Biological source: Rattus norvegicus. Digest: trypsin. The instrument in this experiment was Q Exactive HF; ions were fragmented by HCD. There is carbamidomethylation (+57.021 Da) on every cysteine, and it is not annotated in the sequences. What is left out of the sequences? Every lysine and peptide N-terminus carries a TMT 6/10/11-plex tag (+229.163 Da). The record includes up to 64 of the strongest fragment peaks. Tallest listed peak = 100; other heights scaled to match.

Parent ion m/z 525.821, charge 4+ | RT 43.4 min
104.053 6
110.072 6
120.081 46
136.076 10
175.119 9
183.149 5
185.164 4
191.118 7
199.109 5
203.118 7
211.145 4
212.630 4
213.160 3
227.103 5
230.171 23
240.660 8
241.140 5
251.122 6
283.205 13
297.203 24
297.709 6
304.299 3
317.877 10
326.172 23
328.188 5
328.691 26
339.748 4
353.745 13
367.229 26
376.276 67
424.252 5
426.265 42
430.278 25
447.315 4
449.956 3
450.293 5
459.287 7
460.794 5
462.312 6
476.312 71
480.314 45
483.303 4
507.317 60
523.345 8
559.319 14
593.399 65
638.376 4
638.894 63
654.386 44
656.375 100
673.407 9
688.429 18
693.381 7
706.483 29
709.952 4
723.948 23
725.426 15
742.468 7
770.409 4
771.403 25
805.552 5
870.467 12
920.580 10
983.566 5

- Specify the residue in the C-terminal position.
  The residue is lysine (K).

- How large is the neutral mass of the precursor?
  The neutral mass is 2099.255 Da, from (m/z − 1.00728) × 4.

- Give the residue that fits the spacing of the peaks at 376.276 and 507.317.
  Spacing 131.041 -> methionine (M), residue mass 131.040.

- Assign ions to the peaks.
  104.053: Imm-M
110.072: Imm-H
120.081: Imm-F
183.149: int(PL-28)
211.145: int(PL)
212.630: b2(2+)
230.171: tag ion
241.140: b3(2+)
317.877: b5(3+)
326.172: int(PLD)
328.188: int(LDV)
376.276: y1
424.252: b2
426.265: b8(3+)
459.287: b9(3+)
476.312: b5(2+)
507.317: y2
638.894: b8(2+)
654.386: y3
688.429: b9(2+)
723.948: b10(2+)
725.426: y4

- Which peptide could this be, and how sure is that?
  GHGLKPLDVAFMK (98%)

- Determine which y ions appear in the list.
  y1, y2, y3 and y4.

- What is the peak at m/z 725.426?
  m/z 725.426 = y4; the last 4 residues (AFMK), charge 1+.